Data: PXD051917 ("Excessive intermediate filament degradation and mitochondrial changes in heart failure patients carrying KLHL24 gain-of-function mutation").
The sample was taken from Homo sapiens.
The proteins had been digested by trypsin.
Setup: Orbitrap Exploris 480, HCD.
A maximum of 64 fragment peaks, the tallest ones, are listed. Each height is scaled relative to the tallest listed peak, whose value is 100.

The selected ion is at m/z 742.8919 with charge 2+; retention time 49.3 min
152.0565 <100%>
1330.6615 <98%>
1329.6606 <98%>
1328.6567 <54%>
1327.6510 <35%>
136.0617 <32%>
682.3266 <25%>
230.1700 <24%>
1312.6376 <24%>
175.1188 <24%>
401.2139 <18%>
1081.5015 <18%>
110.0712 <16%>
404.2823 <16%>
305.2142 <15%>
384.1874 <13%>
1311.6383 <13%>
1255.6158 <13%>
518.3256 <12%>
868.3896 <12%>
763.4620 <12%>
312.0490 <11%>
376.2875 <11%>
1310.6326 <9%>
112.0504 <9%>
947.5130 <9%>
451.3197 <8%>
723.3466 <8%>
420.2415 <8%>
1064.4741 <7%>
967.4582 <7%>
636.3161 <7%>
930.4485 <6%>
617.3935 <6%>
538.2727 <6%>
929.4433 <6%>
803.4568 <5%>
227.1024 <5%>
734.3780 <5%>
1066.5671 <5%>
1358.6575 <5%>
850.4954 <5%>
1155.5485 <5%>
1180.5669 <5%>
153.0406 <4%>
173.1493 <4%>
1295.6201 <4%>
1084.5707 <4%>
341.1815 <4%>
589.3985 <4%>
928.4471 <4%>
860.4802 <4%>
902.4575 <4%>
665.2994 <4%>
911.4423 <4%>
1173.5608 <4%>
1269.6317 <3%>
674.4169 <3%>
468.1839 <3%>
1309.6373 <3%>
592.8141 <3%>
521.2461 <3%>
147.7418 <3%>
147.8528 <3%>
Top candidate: [TMTpro]-VNVGEGSHPER (99%)
Molecular formula: C56[13C]7H102N18[15N]2O21
Mass error: -0.8 ppm
Matched intensity: 28%
Cleavages seen: 9 of 10
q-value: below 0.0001
Taxon: Homo sapiens
Order taken from the database: P9-E10
Labelled peaks: H immonium = 110.0712; y1 = 175.1188; whole tag = 305.2142; a1 = 376.2875; y3-NH3 = 384.1874; y3 = 401.2139; b1 = 404.2823; b2 = 518.3256; y4-NH3 = 521.2461; y4 = 538.2727; a3 = 589.3985; b3 = 617.3935; y6-NH3 = 665.2994; b4 = 674.4169; y6 = 682.3266; prec-NH3^2 = 734.3780; b5 = 803.4568; b6 = 860.4802; y8 = 868.3896; b7 = 947.5130; y9 = 967.4582; y10-NH3 = 1064.4741; b8-H2O = 1066.5671; y10 = 1081.5015; b8 = 1084.5707
Probably mixed in: [TMTpro]-DSESPSQK[TMTpro], 2+, precursor 743.41. Ions: y1 = 451.3197; b3 = 636.3161; b4 = 723.3466; y4 = 763.4620; y5 = 850.4954